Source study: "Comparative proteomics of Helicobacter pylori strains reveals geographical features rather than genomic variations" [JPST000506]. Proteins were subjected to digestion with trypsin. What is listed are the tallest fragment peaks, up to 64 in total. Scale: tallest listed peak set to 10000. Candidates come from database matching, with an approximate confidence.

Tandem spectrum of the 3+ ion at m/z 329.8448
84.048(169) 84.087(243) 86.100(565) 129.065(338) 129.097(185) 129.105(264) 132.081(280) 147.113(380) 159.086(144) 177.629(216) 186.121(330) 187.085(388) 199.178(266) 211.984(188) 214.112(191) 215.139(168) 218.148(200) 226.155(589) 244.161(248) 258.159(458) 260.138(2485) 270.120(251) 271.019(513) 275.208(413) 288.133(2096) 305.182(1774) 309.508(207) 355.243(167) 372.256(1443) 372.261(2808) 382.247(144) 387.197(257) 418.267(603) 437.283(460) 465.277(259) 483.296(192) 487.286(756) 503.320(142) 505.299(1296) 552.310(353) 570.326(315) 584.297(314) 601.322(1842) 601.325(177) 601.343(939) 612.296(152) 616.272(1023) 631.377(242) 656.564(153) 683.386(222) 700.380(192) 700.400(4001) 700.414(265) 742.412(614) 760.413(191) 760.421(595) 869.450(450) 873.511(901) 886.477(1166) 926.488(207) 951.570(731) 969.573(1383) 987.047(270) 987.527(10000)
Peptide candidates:
- TWVNDPKK (near certain)
Modified residues: none; Bond coverage: 7 of 7; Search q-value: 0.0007; From protein: Aliphatic amidase (amiE, O25067); Organism: Helicobacter pylori; Neutral mass: 986.513 Da; Residues whose order the peaks leave open: none
Fragment assignments: prec = 987.53 | y6 = 700.40 | y3 = 372.26 | a2 = 260.14 | b2 = 288.13 | y7 = 886.48 | b5 = 616.27 | y4 = 487.29 | y7-NH3 = 869.45 | y2 = 275.21 | y1 = 147.11 | y5-NH3 = 584.30 | b3 = 387.20 | b2-H2O = 270.12 | y5 = 601.33